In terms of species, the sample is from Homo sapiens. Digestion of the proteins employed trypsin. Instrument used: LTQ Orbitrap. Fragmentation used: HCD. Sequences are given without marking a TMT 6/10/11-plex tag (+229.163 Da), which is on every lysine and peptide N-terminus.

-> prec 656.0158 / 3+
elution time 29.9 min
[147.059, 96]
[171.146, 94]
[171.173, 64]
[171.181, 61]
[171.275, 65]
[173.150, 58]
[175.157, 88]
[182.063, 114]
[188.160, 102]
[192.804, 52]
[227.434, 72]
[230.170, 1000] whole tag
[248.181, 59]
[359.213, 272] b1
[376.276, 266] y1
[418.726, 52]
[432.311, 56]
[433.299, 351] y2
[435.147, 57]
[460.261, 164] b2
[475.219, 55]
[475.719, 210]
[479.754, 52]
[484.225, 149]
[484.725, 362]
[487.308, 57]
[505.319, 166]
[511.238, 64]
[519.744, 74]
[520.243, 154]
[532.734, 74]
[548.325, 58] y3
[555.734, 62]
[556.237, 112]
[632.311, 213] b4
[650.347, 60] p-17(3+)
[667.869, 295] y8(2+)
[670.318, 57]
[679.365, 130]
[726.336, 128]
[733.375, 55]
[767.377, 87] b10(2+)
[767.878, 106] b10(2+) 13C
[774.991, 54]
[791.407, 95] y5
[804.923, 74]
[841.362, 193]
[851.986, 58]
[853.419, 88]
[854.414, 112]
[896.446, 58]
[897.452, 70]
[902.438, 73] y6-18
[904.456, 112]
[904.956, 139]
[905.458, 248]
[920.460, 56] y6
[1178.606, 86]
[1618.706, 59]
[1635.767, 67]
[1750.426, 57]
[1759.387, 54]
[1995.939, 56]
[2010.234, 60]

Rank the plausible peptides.
ETGDGKENEDGK
Posterior probability: 99%

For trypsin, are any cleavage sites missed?
1: after K6.

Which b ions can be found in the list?
b1, b2, b4 and b10.